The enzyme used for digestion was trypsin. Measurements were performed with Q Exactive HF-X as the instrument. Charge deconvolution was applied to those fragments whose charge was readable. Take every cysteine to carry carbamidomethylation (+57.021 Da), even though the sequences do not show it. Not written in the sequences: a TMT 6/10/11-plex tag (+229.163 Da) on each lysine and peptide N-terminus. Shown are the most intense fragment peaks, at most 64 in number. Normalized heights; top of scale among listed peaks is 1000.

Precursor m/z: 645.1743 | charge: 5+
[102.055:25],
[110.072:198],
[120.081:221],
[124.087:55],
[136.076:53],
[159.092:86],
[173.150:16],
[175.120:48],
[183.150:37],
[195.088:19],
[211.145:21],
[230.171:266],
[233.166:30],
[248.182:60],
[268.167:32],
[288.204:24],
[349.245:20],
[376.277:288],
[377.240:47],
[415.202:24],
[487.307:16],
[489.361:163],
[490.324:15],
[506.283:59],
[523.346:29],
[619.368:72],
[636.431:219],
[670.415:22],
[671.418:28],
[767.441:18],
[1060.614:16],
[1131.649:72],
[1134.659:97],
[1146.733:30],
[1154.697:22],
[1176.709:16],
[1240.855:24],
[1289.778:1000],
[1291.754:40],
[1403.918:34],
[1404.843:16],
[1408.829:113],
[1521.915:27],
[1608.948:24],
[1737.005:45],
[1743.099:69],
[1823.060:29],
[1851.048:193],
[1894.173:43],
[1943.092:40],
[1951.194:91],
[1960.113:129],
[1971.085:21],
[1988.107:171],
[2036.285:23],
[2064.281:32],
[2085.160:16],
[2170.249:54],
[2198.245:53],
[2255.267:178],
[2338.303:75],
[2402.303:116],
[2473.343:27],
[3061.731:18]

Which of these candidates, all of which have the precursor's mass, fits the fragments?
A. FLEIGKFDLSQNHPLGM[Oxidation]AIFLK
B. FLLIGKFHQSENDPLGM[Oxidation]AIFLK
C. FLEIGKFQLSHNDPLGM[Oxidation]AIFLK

Answer: A (FLEIGKFDLSQNHPLGM[Oxidation]AIFLK). Ion types: b and y; matched: 18 for A, 11 for B and 13 for C.

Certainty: 0.99
Peak assignments: 102.06 immonium E | 110.07 immonium H | 120.08 immonium F | 183.15 internal PL-CO | 211.15 internal PL | 230.17 cleaved tag | 268.17 internal PLG | 349.25 a1 | 376.28 y1 | 377.24 b1 | 415.20 internal PLGM[Oxidation] | 489.36 y2 | 490.32 b2 | 619.37 b3 | 636.43 y3 | 1146.73 b6 | 1408.83 b8 | 1521.92 b9 | 1608.95 b10 | 1737.01 b11 | 1823.06 a12 | 1851.05 b12 | 1960.11 a13 | 1971.09 b13-NH3 | 1988.11 b13 | 2085.16 b14 | 2170.25 a15 | 2198.25 b15 | 2255.27 b16 | 2338.30 b17-CH4SO | 2402.30 b17 | 2473.34 b18